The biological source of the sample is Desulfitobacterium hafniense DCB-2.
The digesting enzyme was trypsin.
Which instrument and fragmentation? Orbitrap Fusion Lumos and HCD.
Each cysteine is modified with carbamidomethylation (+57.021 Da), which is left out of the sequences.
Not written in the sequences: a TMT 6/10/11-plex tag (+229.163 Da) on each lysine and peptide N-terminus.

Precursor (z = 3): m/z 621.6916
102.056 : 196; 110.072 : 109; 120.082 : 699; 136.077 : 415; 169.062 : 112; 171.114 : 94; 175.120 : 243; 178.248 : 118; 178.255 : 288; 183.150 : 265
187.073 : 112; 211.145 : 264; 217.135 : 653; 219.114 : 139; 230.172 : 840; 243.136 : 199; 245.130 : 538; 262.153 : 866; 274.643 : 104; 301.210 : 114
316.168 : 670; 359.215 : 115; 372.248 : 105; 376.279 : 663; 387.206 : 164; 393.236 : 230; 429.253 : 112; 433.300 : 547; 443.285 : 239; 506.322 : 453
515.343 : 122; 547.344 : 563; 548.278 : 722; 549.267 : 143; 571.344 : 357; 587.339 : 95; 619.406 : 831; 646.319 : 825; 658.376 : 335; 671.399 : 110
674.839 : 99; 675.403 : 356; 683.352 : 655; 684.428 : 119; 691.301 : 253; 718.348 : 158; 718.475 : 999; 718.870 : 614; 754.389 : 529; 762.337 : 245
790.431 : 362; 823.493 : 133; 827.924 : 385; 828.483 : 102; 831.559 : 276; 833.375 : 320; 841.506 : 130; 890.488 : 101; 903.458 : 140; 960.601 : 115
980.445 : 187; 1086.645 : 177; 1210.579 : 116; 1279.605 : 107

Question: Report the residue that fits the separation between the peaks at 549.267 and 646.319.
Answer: The match is proline (P): gap 97.052, residue mass 97.053.

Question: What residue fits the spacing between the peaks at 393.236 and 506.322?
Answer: Spacing 113.086 -> leucine or isoleucine (L/I), residue mass 113.084.

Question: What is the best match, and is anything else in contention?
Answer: {"YILVLEGSIPTADSR": "99%"}

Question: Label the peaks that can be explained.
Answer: Imm-E at 102.056; Imm-Y at 136.077; y1 at 175.120; intact tag at 230.172; y2 at 262.153; b1 at 393.236; b2 at 506.322; y5 at 549.267; b3 at 619.406; y6 at 646.319; b4 at 718.475; b5 at 831.559; y9 at 903.458; b6 at 960.601; b8-18 at 1086.645

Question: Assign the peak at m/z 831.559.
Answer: m/z 831.559 = b5; the first 5 residues (YILVL), charge 1+.

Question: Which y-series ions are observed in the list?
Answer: y1, y2, y5, y6 and y9.